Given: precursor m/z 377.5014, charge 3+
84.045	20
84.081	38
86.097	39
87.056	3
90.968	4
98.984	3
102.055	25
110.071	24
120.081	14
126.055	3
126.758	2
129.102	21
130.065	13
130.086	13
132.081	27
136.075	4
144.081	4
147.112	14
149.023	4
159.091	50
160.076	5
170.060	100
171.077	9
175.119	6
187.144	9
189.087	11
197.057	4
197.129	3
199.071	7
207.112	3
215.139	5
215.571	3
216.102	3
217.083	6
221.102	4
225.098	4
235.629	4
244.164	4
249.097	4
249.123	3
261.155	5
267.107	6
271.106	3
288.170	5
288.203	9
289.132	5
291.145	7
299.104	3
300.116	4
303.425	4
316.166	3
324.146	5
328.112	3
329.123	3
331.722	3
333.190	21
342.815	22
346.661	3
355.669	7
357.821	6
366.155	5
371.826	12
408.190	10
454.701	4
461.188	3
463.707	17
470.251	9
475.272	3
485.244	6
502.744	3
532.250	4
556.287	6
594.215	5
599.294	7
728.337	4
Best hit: WESEEHWK, 0.99
PTMs: none | Molecular formula: C52H67N13O16 | Theoretical neutral mass: 1129.4829 Da | Error: -0.4 ppm | Backbone bonds with an ion: 6 of 7 | From protein: Monooxygenase (BATR1942_01160, A0ABN3Z619) | Measured neutral mass: 1129.482 Da
Matched peaks: y1 147.112 | y2 333.190 | y3 470.251 | y3++ 235.629 | y4 599.294 | y5 728.337 | y6++ 408.190 | y1-H2O 129.102 | y1-NH3 130.086 | y2-NH3 316.166 | y4-H2O++ 291.145 | y5-H2O++ 355.669 | y7-H2O++ 463.707 | prec-NH3+++ 371.826 | E-H2O immonium 84.045 | K-NH3 immonium 84.081 | E immonium 102.055 | H immonium 110.071 | W immonium 159.091

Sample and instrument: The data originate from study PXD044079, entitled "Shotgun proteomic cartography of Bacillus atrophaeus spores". Organism of origin: Bacillus atrophaeus ATCC 9372. The sample: strain: ATCC 9372; material: spores; extract: SDS-PAGE single band, trypsin digest. The protease here was trypsin. The mass spectrometer was Q Exactive HF.